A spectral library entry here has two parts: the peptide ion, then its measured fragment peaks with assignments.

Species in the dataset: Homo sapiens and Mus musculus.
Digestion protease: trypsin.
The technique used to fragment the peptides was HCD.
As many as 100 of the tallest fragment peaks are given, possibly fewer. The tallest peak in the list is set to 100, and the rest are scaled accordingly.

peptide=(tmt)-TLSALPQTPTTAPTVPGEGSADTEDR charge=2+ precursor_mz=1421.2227
110.184(1)
114.997(1)
134.295(1)
149.292(4)
149.303(2)
158.093(2) "y1-17"
159.094(2)
168.586(2)
173.149(2)
175.118(19) "y1"
185.091(2)
188.160(2)
199.162(2)
226.117(8) "int PQ"
230.170(17) "whole tag"
282.145(3)
287.189(3)
289.600(2)
290.145(8) "y2"
303.222(8) "a1"
327.166(10) "int PQT"
331.218(25) "b1"
416.305(6) "a2"
444.302(17) "b2"
503.334(7) "a3"
513.322(5) "b3-18"
520.235(34) "y4"
531.333(44) "b3"
574.376(25) "a4"
584.361(16) "b4-18"
601.373(5)
602.281(2)
602.370(100) "b4"
614.233(3)
652.341(6)
652.889(2)
679.344(5)
687.458(18) "a5"
697.443(4) "b5-18"
706.301(4) "y6"
715.454(77) "b5"
720.414(4)
740.338(2)
850.351(14) "y8"
906.467(5)
940.569(8) "b7"
941.558(5)
959.352(6)
979.403(3) "y9"
1041.614(8) "b8"
1073.456(3)
1116.444(5) "y11-17"
1133.468(26) "y11"
1232.515(3)
1333.618(3)
1430.637(16) "y14"
1501.679(6) "y15"
1757.779(2)
1800.804(9)
1801.811(11)
1902.849(3)
Probability: 99%

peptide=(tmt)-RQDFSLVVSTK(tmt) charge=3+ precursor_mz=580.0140
110.071(9)
114.128(2)
120.080(8) "immonium F"
136.075(7)
156.076(4)
158.092(2)
171.148(4)
173.149(3)
175.118(10)
175.156(2)
176.159(3)
187.107(3) "int VS"
188.159(4)
201.123(3) "int SL"
230.169(45) "whole tag"
248.180(14)
257.668(3) "b2(2+)"
266.673(3)
279.189(13)
301.243(2)
315.182(64) "b3(2+)"
329.238(2)
344.214(3)
373.251(3)
376.275(41) "y1"
386.270(3) "b1"
388.716(10) "b4(2+)"
414.716(2)
417.227(4)
418.234(14)
423.227(11) "b5-18(2+)"
423.722(4) "b5-17(2+)"
431.736(3)
432.232(38) "b5(2+)"
433.299(2)
459.773(3)
465.772(4)
466.268(4)
473.328(10)
473.769(6)
474.776(60)
477.323(32) "y2"
479.768(9) "b6-18(2+)"
488.280(9)
488.774(68) "b6(2+)"
489.355(4)
524.310(19)
528.330(3)
529.310(3)
537.815(5)
538.308(54) "b7(2+)"
546.362(4)
546.809(4)
547.810(16)
558.307(3)
562.806(2)
563.356(2)
564.355(100) "y3"
571.345(7)
573.845(4)
587.842(16) "b8(2+)"
612.333(5) "b3-17"
614.373(3)
622.355(4) "b9-18(2+)"
629.357(8) "b3"
631.359(3) "b9(2+)"
632.848(2)
633.347(4)
663.424(67) "y4"
754.935(2)
759.399(4) "b4-17"
762.492(19) "y5"
776.419(2) "b4"
783.439(2)
790.453(7)
790.956(14)
819.431(3)
828.414(5)
835.456(4)
845.441(4) "b5-18"
846.433(11) "b5-17"
863.458(14) "b5"
873.491(3)
875.573(4) "y6"
931.515(2)
937.490(2)
948.547(16) "a6"
959.514(7) "b6-17"
962.604(3) "y7"
976.540(27) "b6"
1001.602(5)
1002.606(9)
1003.593(4)
1005.609(3)
1016.563(3)
1017.564(4)
1047.612(9) "a7"
1075.609(16) "b7"
1109.667(4) "y8"
1174.675(2) "b8"
Probability: 99%

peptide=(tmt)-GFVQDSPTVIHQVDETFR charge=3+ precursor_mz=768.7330
110.070(44) "immonium H"
120.080(8) "immonium F"
136.075(12)
143.117(6)
155.092(6)
158.092(7) "y1-17"
166.060(6)
171.112(12) "int PT-28"
174.057(13)
175.117(28) "y1"
181.096(23) "int PT-18"
183.112(5)
183.148(11)
199.106(13) "int PT"
211.143(12)
223.153(5) "int IH-28"
227.065(5)
230.168(26) "whole tag"
234.122(5)
241.080(7)
244.091(13) "int QD"
251.148(13) "int IH"
259.091(44)
266.123(21) "int HQ"
268.128(7) "y4-17(2+)"
280.164(11) "int PTV-18"
287.189(10) "b1"
298.175(5) "int PTV"
303.099(34)
305.161(7) "y2-17"
322.185(6) "y2"
331.196(8)
358.162(8)
376.274(21)
379.207(7) "int IHQ"
388.710(12)
406.263(7) "a2"
423.230(20) "y3"
432.142(100)
433.295(15)
434.259(42) "b2"
473.327(25)
498.730(8)
499.228(9)
503.210(6)
505.330(10) "a3"
516.248(26) "y8(2+)"
520.327(25)
522.271(12)
531.211(92)
533.327(46) "b3"
552.276(45) "y4"
572.317(6)
630.279(34)
660.386(47)
667.307(18) "y5"
704.417(6)
706.384(7)
724.384(42)
731.423(41)
731.850(9)
743.365(5)
766.371(42) "y6"
776.413(91) "b5"
795.424(33)
835.445(11) "a6"
844.506(23)
845.438(16) "b6-18"
863.444(87) "b6"
876.417(12) "y7-18"
877.415(23)
894.431(56) "y7"
908.507(22)
917.449(14)
943.579(15)
997.457(6)
1007.576(13)
1014.470(6) "y8-17"
1017.545(9)
1031.491(70) "y8"
1033.515(18)
1043.537(22) "b8-18"
1045.552(5)
1061.546(31) "b8"
1113.563(22)
1132.616(6) "a9"
1133.629(8) "a9 M+1"
1142.601(6) "b9-18"
1143.614(8) "b9-18 M+1"
1144.576(28) "y9"
1145.576(29) "y9 M+1"
1160.615(23) "b9"
1161.616(24) "b9 M+1"
1243.652(10) "y10"
1273.698(14) "b10"
1327.703(6)
1345.701(8)
1366.713(5)
1441.756(5) "y12"
1442.746(10)
Probability: 99%

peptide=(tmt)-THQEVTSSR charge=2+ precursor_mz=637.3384
110.070(11) "immonium H"
158.091(15) "y1-17"
173.148(17)
175.118(41) "y1"
175.155(15)
230.169(89) "whole tag"
266.122(16) "int HQ"
303.221(24) "a1"
311.576(17)
312.787(16)
331.217(59) "b1"
339.751(17)
349.191(19)
363.191(66) "b4(2+)"
412.725(25) "b5(2+)"
468.273(35) "b2"
472.231(21) "y8(2+)"
549.297(28) "y5"
596.334(26) "b3"
615.325(39)
628.337(48)
628.826(34) "p-17(2+)"
678.338(40) "y6"
725.378(67) "b4"
806.390(33) "y7"
824.436(29) "b5"
943.454(73) "y8"
1071.508(19)
1098.503(20)
1099.523(33)
1115.539(59)
1116.540(100)
1117.544(100)
Probability: 99%